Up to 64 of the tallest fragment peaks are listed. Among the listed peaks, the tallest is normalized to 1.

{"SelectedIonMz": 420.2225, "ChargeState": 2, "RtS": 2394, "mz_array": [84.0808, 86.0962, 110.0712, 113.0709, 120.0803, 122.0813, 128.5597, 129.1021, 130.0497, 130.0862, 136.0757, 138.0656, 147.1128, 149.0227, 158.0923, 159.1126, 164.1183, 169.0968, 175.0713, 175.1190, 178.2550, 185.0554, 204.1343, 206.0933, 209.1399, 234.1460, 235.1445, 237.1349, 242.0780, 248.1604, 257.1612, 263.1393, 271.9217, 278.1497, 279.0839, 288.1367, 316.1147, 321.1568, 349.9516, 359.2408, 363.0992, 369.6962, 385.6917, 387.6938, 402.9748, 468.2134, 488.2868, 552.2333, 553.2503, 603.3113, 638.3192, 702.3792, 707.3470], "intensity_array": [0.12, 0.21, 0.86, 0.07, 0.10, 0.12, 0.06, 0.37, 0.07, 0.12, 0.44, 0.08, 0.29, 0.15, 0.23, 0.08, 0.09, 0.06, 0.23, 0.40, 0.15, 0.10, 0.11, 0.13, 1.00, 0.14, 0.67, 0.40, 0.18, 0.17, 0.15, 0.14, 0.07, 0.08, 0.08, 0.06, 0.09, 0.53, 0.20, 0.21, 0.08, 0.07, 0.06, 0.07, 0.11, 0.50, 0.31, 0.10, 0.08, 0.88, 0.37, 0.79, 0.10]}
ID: HVDEAIR
Assignment confidence: 99%
Close rivals: none close
Molecular formula: C35H58N12O12
Theoretical neutral mass: 838.4297 Da
Mass error: +0.9 ppm
Backbone bonds with an ion: 5 of 6
Neutral mass: 838.430 Da
Residues the ladder does not order: A5-I6
Fragment matches:
m/z 209.1399: a2
m/z 603.3113: y5
m/z 110.0712: imm. H
m/z 702.3792: y6
m/z 237.1349: b2
m/z 175.1190: y1
m/z 488.2868: y4
m/z 158.0923: y1-NH3
m/z 359.2408: y3
m/z 86.0962: imm. L/I
m/z 316.1147: int. DEA

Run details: Experimental condition: organism: Saccharomyces cerevisiae. Proteins were digested with trypsin. Dissociation method: HCD.